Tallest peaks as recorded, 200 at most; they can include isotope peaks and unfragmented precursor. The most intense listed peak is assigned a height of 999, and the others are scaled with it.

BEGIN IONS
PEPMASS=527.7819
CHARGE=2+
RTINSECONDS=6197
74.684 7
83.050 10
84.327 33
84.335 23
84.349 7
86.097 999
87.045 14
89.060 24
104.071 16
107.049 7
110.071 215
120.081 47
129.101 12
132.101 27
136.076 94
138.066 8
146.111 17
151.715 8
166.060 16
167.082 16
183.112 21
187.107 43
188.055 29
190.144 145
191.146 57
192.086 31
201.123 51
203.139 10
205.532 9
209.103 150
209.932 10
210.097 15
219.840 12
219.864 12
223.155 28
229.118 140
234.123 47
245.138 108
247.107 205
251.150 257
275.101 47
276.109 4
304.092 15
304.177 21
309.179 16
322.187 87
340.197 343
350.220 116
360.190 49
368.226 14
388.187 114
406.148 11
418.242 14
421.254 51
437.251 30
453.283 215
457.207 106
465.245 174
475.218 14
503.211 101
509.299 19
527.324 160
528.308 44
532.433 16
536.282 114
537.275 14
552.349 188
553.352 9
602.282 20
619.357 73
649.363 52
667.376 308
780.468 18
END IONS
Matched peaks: y1 +L 132.101, y2 +A 203.139, y3 +H 340.197, y4 +L 453.283, y5 +V 552.349, y6 +D 667.376, y7 +L 780.468, b2 +(-17.03)-QY 275.101, b3 +L 388.187, b4 +D 503.211, b5 +V 602.282, y3-H2O 322.187, y6-H2O 649.363, a2 247.107, a3 360.190, a4 475.218, internal LD-CO 201.123, internal HA 209.103, internal LH-CO 223.155, internal LD 229.118, internal LH 251.150, internal VLH 350.220, internal VLHA 421.254, internal DVLH 465.245, Imm-L/I 86.097, Imm-H 110.071, Imm-Y 136.076, y5 isotope 553.352
Assignment: (-17.03)-QYLDVLHAL
Estimated confidence: almost certain
Modified residues: cyclisation to pyroglutamate on the N-terminus
Formula: C50H75N11O14
Calculated monoisotopic mass: 1053.5495 Da
Mass error: -0.2 ppm
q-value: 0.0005
Protein: TBC1 domain family member 7 (TBC1D7, Q9P0N9)
Protein positions: 84-92
Protein's organism: Homo sapiens
Observed mass: 1053.549 Da
Stretches of unproven order: Q1-Y2

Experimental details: Biological source: Homo sapiens. These peptides were analyzed without prior protease digestion. Measured on orbitrap.